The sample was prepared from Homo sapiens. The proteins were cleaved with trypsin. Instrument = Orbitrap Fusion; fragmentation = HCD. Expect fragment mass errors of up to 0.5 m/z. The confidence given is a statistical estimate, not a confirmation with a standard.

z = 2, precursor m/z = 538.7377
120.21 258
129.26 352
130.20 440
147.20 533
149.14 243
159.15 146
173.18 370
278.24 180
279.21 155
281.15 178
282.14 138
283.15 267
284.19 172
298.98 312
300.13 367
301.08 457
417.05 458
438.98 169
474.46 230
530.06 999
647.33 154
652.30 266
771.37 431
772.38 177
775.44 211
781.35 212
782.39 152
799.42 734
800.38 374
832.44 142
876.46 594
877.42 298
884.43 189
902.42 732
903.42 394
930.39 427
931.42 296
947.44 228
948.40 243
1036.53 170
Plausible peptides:
- EATQEAFMK and a sodium ion in place of a proton (+21.982 Da), position not fixed by the fragments [90%]
Protein: Fructose-bisphosphate aldolase B (ALDOB, P05062)
Position in protein: 322-330
Protein's organism: Homo sapiens
Annotation: 120.21 F immonium; 147.20 y1; 173.18 a2; 278.24 y2; 438.98 y7 2+; 474.46 y8 2+; 530.06 p-H2O 2+; 647.33 y5; 652.30 b6; 775.44 y6; 781.35 b7-H2O; 799.42 b7; 800.38 b7 13C; 876.46 y7; 877.42 y7 13C; 930.39 b8; 931.42 b8 13C; 947.44 y8